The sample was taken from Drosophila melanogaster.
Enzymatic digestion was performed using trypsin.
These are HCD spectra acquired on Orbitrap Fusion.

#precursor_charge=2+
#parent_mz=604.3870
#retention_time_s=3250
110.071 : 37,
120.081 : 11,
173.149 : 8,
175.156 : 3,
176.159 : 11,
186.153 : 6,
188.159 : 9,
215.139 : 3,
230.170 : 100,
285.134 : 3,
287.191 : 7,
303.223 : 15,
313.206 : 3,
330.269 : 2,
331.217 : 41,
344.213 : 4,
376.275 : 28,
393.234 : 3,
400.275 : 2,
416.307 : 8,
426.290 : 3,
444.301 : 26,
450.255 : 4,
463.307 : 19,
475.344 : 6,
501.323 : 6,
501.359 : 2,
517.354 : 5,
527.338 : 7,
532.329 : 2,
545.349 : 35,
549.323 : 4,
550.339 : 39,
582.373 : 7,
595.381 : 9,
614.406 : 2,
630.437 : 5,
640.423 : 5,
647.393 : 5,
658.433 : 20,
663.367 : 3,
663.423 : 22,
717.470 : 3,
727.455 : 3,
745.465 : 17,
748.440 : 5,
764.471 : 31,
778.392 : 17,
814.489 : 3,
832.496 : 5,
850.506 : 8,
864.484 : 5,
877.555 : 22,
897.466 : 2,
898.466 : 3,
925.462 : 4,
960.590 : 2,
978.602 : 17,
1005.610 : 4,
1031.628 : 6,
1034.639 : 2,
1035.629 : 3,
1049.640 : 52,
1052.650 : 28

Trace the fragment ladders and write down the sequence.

Precursor m/z = 604.3870, charge = 2+, neutral mass = 1206.759 Da.

From a start of water plus a proton (19.018), the y ions read from the C-terminal end:
y1 376.275: +357.257 = K(+229.16)
y2 463.307: +87.032 = S
y3 550.339: +87.032 = S
y4 663.423: +113.084 = L/I
y5 764.471: +101.048 = T
y6 877.555: +113.084 = L/I
From: last y ion; to: whole peptide (MH+); difference: 330.21 = T with the terminal +229.16

Beginning at a proton (1.007), read the b ions from the N-terminus:
b1 331.217: +330.210 = T with the terminal +229.16
b2 444.301: +113.084 = L/I
b3 545.349: +101.048 = T
b4 658.433: +113.084 = L/I
b5 745.465: +87.032 = S
b6 832.496: +87.031 = S
What remains between the final b ion and the whole peptide (MH+, less water)? 357.26 = K(+229.16)

Assigned peptide [+229.1629]-TLTLSSK[+229.1629], theoretical mass 1206.759 Da. Note that the steps do not separate L from I.

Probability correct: 99%
Labelled peaks:
215.139 int LT
230.170 intact tag
303.223 a1
331.217 b1
376.275 y1
416.307 a2
426.290 b2-H2O
444.301 b2
463.307 y2
517.354 a3
527.338 b3-H2O
532.329 y3-H2O
545.349 b3
550.339 y3
595.381 precursor-H2O++
630.437 a4
640.423 b4-H2O
658.433 b4
663.423 y4
717.470 a5
727.455 b5-H2O
745.465 b5
764.471 y5
814.489 b6-H2O
832.496 b6
877.555 y6